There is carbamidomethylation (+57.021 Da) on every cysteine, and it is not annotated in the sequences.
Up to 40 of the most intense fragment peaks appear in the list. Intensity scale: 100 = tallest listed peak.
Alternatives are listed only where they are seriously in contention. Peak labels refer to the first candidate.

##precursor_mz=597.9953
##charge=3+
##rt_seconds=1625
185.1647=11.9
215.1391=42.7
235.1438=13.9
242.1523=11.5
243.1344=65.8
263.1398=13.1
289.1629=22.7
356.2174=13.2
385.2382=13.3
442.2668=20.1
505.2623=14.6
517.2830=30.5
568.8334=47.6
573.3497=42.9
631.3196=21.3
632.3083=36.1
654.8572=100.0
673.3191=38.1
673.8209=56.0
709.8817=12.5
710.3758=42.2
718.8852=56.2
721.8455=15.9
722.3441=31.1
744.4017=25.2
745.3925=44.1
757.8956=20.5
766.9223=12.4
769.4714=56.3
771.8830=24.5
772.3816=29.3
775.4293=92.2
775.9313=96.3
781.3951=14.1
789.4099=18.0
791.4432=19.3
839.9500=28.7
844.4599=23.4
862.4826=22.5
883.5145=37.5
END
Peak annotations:
215.1391	a2
242.1523	LQ internal
243.1344	b2
356.2174	b3
385.2382	y7(2+)
568.8334	y11(2+)
573.3497	y5
654.8572	y13(2+)
709.8817	y14-H2O(2+)
710.3758	y14-NH3(2+)
718.8852	y14(2+)
766.9223	y15-NH3(2+)
769.4714	y7
775.4293	y15(2+)
775.9313	y15(2+) 13C
839.9500	y16(2+)
883.5145	y8
Leading candidate: LELQDGPGVNPVNVGRK (99%)
Intensity explained: 58% | Cleavages seen: 8 of 16 | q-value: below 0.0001 | Source protein: Glutathione-independent formaldehyde dehydrogenase (fdhA, A0A0D8FW21) | Protein's organism: Ferrimicrobium acidiphilum | Observed mass: 1790.964 Da

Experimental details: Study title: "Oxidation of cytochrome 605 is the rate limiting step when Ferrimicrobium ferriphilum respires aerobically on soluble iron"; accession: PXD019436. The sample was taken from Ferrimicrobium acidiphilum DSM 19497. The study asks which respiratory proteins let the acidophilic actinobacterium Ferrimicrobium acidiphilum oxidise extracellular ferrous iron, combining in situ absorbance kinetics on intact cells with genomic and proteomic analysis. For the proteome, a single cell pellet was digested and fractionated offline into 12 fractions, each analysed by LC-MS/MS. Sample details: strain: DSM 19497; material: cells. The protease used was trypsin. The spectra come from Orbitrap Fusion, and fragmentation was by HCD.